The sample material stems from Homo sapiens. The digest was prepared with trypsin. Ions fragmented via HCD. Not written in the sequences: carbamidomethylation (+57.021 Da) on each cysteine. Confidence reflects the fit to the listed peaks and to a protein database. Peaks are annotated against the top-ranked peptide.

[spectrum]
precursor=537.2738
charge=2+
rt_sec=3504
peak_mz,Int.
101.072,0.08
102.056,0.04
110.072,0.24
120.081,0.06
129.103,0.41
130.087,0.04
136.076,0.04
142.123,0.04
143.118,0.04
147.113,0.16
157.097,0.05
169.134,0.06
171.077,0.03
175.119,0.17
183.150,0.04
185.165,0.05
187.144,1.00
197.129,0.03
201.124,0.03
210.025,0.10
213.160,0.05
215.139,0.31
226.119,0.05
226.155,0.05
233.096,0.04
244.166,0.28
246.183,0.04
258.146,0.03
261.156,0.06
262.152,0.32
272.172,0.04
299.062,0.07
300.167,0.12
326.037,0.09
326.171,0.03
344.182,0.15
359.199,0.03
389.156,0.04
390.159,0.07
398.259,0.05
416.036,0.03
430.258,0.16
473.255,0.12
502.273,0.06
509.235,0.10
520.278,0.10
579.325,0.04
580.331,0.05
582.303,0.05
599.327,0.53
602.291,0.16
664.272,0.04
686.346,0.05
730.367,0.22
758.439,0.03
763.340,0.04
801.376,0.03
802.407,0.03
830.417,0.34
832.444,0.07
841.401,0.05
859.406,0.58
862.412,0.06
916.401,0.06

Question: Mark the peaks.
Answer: y1+ +R (175.119); y4+ +QQA (502.273); y5+ +P (599.327); y5++ (300.167); y6+ +M (730.367); y7+ +E (859.406); b2+ +TI (215.139); b3+ +E (344.182); y5-NH3+ (582.303); y7-H2O+ (841.401); b2-H2O+ (197.129); b3-H2O+ (326.171); a2+ (187.144); int PQ (226.119); immonium Q (101.072); immonium E (102.056)

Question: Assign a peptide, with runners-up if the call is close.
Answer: TIEMPQQAR
Estimated confidence: very strong, 99%